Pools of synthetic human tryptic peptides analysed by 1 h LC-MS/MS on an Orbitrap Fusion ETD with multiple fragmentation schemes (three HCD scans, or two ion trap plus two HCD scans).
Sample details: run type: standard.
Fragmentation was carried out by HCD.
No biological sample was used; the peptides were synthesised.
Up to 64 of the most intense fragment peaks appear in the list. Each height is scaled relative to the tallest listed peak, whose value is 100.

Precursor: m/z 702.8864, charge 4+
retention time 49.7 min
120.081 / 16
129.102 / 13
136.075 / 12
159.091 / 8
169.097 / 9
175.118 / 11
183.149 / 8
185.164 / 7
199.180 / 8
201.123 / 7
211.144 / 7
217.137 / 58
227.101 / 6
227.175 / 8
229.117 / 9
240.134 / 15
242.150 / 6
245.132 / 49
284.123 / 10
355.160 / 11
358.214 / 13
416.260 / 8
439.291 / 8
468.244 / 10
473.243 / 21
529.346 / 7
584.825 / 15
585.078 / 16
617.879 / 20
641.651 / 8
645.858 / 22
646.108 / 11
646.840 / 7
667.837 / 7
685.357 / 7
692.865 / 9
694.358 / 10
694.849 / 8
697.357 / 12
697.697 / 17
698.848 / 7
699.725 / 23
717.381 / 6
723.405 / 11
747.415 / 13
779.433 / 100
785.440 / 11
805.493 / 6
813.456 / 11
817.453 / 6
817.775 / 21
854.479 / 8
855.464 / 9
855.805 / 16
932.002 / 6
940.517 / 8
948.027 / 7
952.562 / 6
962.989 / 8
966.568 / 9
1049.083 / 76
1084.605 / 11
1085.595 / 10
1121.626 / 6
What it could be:
1. MLLDPAAPAQEAGHQKVVFYLLIQR | 0.90
Modifications: none
Elemental formula: C129H206N34O34S
Precursor mass error: +0.3 ppm
Share of listed intensity explained: 62%
Cleavages seen: 10 of 24
Order taken from the database: M1-L2, P5-A6, P8-V18, Y20-L21, I23-Q24
Assignments:
120.081 → imm. F
136.075 → imm. Y
169.097 → internal-PA
175.118 → y1
199.180 → internal-LL-CO
201.123 → internal-LD-CO
217.137 → a2
227.175 → internal-LL
229.117 → internal-LD
240.134 → internal-PAA
242.150 → internal-IQ
245.132 → b2
284.123 → internal-DPA
355.160 → internal-DPAA
358.214 → b3
416.260 → y3
473.243 → b4
529.346 → y4
694.358 → b7-H2O
699.725 → y18 3+
723.405 → y19 3+
779.433 → y21 3+
805.493 → y6
817.775 → y22 3+
855.464 → y23 3+
855.805 → y23 3+ 13C
952.562 → y7
1049.083 → y18 2+
1084.605 → y19 2+